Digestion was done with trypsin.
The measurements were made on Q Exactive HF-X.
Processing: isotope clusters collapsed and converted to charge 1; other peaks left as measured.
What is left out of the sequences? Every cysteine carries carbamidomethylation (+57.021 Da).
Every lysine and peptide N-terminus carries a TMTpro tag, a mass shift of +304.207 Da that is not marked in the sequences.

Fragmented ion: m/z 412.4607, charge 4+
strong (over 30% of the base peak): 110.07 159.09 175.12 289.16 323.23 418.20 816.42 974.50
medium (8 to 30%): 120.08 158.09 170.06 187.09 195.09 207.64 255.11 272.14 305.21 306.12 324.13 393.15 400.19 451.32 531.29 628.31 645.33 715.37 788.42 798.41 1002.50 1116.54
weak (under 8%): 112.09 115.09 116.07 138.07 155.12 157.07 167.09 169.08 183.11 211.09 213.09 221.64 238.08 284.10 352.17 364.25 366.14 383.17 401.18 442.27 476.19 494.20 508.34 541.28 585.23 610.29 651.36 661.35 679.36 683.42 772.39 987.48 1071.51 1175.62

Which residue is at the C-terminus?
Arginine [R].

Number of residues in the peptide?
Peptide length = 11 residues.

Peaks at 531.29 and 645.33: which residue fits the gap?
The gap amounts to 114.04; the matching residue is asparagine (N) at residue mass 114.04.

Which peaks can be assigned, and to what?
ion	m/z
H immonium	110.07
R-NH3 immonium	112.09
y1-NH3	158.09
W immonium	159.09
y1	175.12
b1 2+	221.64
y2-NH3	272.14
y2	289.16
intact tag	305.21
y3-H2O	400.19
y3-NH3	401.18
y3	418.20
b1	442.27
y4	531.29
y5-NH3	628.31
y5	645.33
b4	715.37
a5	788.42
b5-H2O	798.41
b5	816.42
a6	974.50
b6	1002.50
b7	1116.54

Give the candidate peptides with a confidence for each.
1) HGESTWNLENR - 0.99

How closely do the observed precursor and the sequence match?
The calculated m/z is 412.4606, so the error is +0.2 ppm.